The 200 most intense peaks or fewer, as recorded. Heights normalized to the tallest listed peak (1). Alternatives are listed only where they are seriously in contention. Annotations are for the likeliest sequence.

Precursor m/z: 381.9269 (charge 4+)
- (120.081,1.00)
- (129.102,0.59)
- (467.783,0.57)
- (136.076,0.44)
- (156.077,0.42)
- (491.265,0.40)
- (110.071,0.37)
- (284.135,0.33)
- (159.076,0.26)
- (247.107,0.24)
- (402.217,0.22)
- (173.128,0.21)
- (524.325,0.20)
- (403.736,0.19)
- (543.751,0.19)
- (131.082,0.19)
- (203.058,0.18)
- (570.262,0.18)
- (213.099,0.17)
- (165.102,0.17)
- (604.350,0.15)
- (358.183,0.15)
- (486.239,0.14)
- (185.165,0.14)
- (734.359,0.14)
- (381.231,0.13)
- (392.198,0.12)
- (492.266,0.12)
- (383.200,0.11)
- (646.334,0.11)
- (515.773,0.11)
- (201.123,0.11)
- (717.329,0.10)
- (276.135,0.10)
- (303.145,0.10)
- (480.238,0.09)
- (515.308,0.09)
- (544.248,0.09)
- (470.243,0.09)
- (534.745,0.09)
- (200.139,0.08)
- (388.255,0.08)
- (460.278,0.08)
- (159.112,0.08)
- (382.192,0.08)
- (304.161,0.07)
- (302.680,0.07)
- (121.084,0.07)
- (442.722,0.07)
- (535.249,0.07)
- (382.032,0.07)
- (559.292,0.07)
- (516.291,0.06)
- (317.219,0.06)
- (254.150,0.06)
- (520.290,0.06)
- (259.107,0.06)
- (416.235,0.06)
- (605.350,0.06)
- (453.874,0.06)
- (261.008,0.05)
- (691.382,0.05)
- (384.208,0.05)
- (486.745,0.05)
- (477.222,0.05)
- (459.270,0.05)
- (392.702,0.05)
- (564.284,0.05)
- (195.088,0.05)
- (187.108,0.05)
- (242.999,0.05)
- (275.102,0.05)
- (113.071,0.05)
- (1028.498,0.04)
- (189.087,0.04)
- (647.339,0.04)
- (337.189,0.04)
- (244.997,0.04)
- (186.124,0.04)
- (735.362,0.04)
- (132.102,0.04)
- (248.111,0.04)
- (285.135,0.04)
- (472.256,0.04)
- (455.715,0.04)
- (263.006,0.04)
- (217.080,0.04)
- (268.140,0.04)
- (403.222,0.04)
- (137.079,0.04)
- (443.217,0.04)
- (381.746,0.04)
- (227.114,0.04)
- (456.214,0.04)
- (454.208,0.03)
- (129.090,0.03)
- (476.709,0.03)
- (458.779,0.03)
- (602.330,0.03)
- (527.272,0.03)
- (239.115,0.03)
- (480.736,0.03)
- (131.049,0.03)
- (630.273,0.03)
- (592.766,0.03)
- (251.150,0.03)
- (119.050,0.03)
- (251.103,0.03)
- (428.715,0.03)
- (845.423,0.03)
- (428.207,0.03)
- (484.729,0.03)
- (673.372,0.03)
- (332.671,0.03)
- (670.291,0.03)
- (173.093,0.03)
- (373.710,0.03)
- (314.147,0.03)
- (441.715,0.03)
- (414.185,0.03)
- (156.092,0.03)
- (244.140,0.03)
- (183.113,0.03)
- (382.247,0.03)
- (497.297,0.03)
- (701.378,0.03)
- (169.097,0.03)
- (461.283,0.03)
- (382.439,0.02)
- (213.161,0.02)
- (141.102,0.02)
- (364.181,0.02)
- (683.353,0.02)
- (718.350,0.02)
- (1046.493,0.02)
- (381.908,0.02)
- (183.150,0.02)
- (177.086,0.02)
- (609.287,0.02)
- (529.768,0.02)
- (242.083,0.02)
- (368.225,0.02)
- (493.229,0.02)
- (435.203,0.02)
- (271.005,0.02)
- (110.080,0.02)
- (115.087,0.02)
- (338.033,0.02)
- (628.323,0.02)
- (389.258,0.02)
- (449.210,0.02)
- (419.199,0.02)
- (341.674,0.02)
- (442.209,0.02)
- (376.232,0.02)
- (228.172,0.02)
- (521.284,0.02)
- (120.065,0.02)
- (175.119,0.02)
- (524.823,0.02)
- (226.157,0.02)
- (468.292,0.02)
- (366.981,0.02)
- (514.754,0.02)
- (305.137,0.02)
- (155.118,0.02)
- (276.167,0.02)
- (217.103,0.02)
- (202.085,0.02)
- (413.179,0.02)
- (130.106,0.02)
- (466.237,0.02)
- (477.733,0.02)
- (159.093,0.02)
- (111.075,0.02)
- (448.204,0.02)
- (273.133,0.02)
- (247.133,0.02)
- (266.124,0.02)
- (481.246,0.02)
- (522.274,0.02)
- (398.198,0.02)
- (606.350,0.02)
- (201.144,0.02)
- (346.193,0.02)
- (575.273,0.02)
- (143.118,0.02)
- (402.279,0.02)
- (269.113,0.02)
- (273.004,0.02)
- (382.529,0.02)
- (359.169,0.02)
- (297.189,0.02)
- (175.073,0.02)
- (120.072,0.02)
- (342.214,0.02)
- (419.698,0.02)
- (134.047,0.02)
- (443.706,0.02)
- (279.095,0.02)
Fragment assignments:
120.065	y1
177.086	y2
314.147	y3
646.334	y6
392.198	y7++
442.722	y8++
486.239	y9++
543.751	y10++
276.135	b2
159.076	y2-H2O
628.323	y6-H2O
477.733	y9-NH3++
534.745	y10-H2O++
259.107	b2-NH3
110.071	immonium H
120.081	immonium F
136.076	immonium Y
111.075	immonium H isotope
121.084	immonium F isotope
137.079	immonium Y isotope
392.702	y7++ isotope
486.745	y9++ isotope
535.249	y10-H2O++ isotope
544.248	y10++ isotope
647.339	y6 isotope
Top candidate: FQYDSTHGKFHGT, probability 0.99
Modified residues: none
Mass error: -0.6 ppm
Backbone bonds with an ion: 9 of 12
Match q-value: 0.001
Protein match: Glyceraldehyde-3-phosphate dehydrogenase (GAPDH, P04406)
Position in protein: 47-59
Species: Homo sapiens
Precursor neutral mass: 1523.678 Da
Residues whose order the peaks leave open: F1-Q2, G8-F10
Likely also present: SRNPDFKGGVSVAGH (4+), giving y1 156.077, y2 213.099, b2 244.140, y3 284.135, b3 358.183, b5 570.262, y8 683.353, b6 717.329, b7 845.423

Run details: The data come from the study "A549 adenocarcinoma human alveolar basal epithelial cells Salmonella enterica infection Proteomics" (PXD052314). Organisms in this study: Escherichia coli and Homo sapiens. The sample: strain: A549; material: cells. Enzyme: none (no digestion step). Measured on Orbitrap Exploris 480 (HCD).